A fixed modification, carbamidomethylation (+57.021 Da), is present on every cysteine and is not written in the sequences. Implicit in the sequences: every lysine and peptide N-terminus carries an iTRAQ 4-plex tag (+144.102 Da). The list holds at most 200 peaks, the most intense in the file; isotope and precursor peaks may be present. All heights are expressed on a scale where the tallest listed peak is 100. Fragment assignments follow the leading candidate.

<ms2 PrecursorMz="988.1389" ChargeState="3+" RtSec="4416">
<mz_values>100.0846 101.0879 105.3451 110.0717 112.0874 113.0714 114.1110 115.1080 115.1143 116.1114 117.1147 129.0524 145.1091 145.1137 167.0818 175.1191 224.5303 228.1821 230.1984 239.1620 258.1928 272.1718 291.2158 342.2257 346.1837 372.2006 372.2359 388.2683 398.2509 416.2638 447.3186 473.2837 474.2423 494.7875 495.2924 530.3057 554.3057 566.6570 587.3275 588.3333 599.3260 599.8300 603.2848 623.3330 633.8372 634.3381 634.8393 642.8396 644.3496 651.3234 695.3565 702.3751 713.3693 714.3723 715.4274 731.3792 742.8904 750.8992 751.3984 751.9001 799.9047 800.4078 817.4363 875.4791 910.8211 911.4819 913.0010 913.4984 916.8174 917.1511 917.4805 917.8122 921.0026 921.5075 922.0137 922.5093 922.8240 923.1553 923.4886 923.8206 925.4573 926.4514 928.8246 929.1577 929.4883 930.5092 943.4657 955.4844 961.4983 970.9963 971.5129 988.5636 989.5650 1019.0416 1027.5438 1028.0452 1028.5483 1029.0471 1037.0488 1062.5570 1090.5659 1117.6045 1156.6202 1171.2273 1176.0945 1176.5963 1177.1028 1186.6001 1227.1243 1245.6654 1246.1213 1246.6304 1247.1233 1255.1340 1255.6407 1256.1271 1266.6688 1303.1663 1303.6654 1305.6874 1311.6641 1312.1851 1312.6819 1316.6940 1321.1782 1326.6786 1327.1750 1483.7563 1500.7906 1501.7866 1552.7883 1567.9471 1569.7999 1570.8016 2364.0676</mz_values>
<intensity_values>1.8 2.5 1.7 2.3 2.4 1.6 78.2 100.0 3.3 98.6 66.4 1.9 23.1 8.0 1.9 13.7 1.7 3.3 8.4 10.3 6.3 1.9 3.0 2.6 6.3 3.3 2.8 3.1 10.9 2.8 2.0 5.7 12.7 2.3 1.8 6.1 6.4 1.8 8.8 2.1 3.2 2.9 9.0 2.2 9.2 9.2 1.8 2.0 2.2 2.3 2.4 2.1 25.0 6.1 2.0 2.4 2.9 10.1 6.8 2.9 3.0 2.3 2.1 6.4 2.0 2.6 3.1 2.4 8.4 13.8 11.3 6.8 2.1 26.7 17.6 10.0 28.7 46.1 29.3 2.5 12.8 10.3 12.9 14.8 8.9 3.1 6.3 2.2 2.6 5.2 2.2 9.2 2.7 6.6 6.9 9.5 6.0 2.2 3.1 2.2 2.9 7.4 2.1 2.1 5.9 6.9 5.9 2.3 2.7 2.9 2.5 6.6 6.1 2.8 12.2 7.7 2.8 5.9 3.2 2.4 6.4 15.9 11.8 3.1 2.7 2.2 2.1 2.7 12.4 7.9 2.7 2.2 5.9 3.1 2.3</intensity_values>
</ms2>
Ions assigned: 175.1191 -> y(1); 346.1837 -> y(3); 474.2423 -> y(4); 603.2848 -> y(5); 875.4791 -> y(6); 494.7875 -> y(7)++; 1117.6045 -> y(8); 1245.6654 -> y(9); 623.3330 -> y(9)++; 1316.6940 -> y(10); 702.3751 -> y(11)++; 1500.7906 -> y(12); 750.8992 -> y(12)++; 258.1928 -> b(1); 416.2638 -> b(3); 473.2837 -> b(4); 530.3057 -> b(5); 587.3275 -> b(6); 644.3496 -> b(7); 1483.7563 -> y(12)-NH3; 1569.7999 -> y(13)-H3PO4; 921.5075 -> y(14)-H3PO4++; 961.4983 -> y(14)-H2O++; 1027.5438 -> y(16)-H3PO4++; 398.2509 -> b(3)-H2O; 713.3693 -> b(8)-H3PO4; 925.4573 -> b(10)-H3PO4; 599.3260 -> b(11)-H3PO4++; 230.1984 -> a(1); 388.2683 -> a(3); 955.4844 -> p-H3PO4+++; 112.0874 -> imm R-NH3; 145.1091 -> cleaved tag; 114.1110 -> reporter ion; 115.1080 -> reporter ion; 115.1143 -> reporter ion; 116.1114 -> reporter ion; 117.1147 -> reporter ion; 495.2924 -> y(7)++ isotope; 588.3333 -> b(6) isotope; 599.8300 -> b(11)-H3PO4++ isotope; 714.3723 -> b(8)-H3PO4 isotope; 751.3984 -> y(12)++ isotope; 751.9001 -> y(12)++ 2nd isotope; 922.0137 -> y(14)-H3PO4++ isotope; 922.5093 -> y(14)-H3PO4++ 2nd isotope; 1028.0452 -> y(16)-H3PO4++ isotope; 1028.5483 -> y(16)-H3PO4++ 2nd isotope; 1029.0471 -> y(16)-H3PO4++ 3rd isotope; 1501.7866 -> y(12) isotope; 1570.8016 -> y(13)-H3PO4 isotope
Candidate peptides:
1) LGTGGGGS(+79.97)PDKS(+79.97)PSAQELKEQGNR [firm, 99%]
Mods: phosphorylation on S8 and phosphorylation on S12
Mass error: -0.4 ppm

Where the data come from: The sample analysed here came from Mus musculus. Experimental condition: material: primary astrocytes; extract: singly phosphorylated peptides; fraction: 2. Proteolytic enzyme: trypsin. The spectra were recorded on Q Exactive.